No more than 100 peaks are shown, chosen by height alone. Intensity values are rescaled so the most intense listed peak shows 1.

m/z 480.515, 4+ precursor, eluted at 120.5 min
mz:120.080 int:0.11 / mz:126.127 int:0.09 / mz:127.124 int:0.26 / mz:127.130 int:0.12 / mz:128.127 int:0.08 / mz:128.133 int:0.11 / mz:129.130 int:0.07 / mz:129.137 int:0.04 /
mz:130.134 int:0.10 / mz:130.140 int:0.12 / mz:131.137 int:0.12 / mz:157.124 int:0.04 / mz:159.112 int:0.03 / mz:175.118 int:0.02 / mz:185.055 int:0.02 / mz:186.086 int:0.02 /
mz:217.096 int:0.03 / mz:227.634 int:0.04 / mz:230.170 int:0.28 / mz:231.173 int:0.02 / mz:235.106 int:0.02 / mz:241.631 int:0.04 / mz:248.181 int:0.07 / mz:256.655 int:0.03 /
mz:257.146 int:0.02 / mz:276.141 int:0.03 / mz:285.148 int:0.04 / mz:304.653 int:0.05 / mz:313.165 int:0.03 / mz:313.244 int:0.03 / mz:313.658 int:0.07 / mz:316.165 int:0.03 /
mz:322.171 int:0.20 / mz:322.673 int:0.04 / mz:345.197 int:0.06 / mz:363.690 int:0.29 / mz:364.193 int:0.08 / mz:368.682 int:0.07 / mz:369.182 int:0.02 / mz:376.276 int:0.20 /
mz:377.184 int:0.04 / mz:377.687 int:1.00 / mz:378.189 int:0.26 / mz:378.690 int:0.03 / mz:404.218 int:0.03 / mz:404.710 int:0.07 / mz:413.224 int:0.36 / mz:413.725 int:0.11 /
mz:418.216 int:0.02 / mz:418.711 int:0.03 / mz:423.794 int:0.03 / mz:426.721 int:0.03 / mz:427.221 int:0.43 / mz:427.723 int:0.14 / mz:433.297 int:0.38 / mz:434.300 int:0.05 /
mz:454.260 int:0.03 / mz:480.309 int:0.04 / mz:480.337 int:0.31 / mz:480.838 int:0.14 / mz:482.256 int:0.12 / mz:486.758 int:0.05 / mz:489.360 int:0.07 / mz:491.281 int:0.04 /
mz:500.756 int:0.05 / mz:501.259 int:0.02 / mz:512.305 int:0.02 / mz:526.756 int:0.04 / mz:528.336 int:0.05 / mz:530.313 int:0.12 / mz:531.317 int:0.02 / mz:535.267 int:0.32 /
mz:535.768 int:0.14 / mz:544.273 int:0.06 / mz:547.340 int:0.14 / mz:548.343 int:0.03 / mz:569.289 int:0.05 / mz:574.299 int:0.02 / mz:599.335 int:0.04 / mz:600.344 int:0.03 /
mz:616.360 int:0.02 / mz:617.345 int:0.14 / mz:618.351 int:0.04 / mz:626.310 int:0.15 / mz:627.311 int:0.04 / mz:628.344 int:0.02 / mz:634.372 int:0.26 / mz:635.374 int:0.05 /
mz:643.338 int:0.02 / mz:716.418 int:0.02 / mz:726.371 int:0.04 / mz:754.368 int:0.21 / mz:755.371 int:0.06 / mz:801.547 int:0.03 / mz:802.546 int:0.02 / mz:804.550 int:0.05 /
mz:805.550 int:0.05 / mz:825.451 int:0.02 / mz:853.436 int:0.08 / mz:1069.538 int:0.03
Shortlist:
- [TMT6plex]-DHSGQVFSVVSNGK[TMT6plex] | firm
Molecular formula: C78[13C]8H137N21[15N]2O26
Calculated monoisotopic mass: 1918.0314 Da
Share of listed intensity explained: 71%
Cleavages seen: 12 of 13
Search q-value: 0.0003
Species: Homo sapiens
Identified fragments:
mz,ion
377.687,b5(2+)
427.221,b6(2+)
433.297,y2
535.267,b8-H2O(2+)
230.170,cleaved tag
127.124,reporter ion
634.372,y4
378.189,b5(2+) isotope
754.368,b5
376.276,y1
626.310,b4
617.345,y4-NH3
427.723,b6(2+) isotope
535.768,b8-H2O(2+) isotope
547.340,y3
127.130,reporter ion
130.140,reporter ion
482.256,b2
530.313,y3-NH3
131.137,reporter ion
128.133,reporter ion
120.080,imm(F)
130.134,reporter ion
126.127,reporter ion
128.127,reporter ion
853.436,b6
313.658,b4(2+)
368.682,b5-H2O(2+)
129.130,reporter ion
544.273,b8(2+)
755.371,b5 isotope
345.197,b1
434.300,y2 isotope
569.289,b3
304.653,b4-H2O(2+)
635.374,y4 isotope
500.756,b7(2+)
285.148,b3(2+)
129.137,reporter ion
627.311,b4 isotope
726.371,a5
618.351,y4-NH3 isotope
241.631,b2(2+)
454.260,a2
548.343,y3 isotope
276.141,b3-H2O(2+)
378.690,b5(2+) 2nd isotope
418.711,b6-NH3(2+)
217.096,int FS-H2O
235.106,int FS
643.338,b10(2+)
531.317,y3-NH3 isotope
418.216,b6-H2O(2+)
369.182,b5-H2O(2+) isotope
501.259,b7(2+) isotope
186.086,int GQ
716.418,y5-NH3
616.360,y4-H2O
231.173,cleaved tag isotope

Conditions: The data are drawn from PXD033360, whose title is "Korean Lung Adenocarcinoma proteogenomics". Organism of origin: Homo sapiens. Experimental condition: material: lung tissue; clinical group: never-smoker lung adenocarcinoma without EGFR or ALK alteration; extract: tryptic peptides, high-pH reversed-phase fraction, global proteome; fraction: 22. Enzyme: trypsin. Mass spectrometer: Q Exactive. Fragmentation method: HCD.